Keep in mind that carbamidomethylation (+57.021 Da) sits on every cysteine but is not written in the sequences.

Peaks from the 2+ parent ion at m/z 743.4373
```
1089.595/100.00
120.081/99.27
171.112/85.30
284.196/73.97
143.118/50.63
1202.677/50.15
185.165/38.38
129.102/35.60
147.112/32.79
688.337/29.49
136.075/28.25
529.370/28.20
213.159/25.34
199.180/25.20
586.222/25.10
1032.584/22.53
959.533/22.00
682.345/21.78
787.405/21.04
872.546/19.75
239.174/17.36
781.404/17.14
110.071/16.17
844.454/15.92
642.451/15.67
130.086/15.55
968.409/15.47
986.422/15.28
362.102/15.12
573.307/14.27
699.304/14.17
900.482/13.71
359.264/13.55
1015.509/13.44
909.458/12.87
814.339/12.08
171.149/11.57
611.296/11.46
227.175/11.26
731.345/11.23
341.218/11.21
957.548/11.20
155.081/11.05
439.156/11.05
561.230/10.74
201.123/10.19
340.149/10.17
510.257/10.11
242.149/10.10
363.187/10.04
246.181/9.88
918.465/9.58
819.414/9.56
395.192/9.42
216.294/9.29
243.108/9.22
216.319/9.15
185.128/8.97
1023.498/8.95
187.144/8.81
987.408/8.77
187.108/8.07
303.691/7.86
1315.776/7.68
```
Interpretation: AVILGCTEIGLLVK (99%)
Elemental formula: C67H120N16O19S; Error: -2.4 ppm; Explained intensity: 39%; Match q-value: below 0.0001; Protein: Aspartate/glutamate racemase family protein (IGS65_007930, A0AAX1K5C6); Location: 191-204; Taxon: Streptococcus mutans; Measured neutral mass: 1484.860 Da; Stretches of unproven order: A1-V2, G5-C6, T7-E8, G10-L11
Fragment ions: 129.102 -> y1-H2O | 130.086 -> y1-NH3 | 143.118 -> a2 | 147.112 -> y1 | 171.112 -> b2 | 246.181 -> y2 | 284.196 -> b3 | 359.264 -> y3 | 529.370 -> y5 | 642.451 -> y6 | 872.546 -> y8 | 1089.595 -> y10 | 1202.677 -> y11

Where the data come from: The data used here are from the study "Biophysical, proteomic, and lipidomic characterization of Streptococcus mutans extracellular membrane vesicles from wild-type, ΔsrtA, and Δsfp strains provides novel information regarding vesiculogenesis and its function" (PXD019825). The sample is from Streptococcus mutans serotype C. Bligh and Dyer protein extraction, trypsin/Lys-C digestion, nanoLC on C18 with a 260 min gradient, Q Exactive HF Orbitrap, label-free, data-dependent acquisition. The sample: material: cytoplasmic membrane; medium: Terleckyj defined medium; genotype: wild type. Enzyme: trypsin. Instrument used: Q Exactive HF.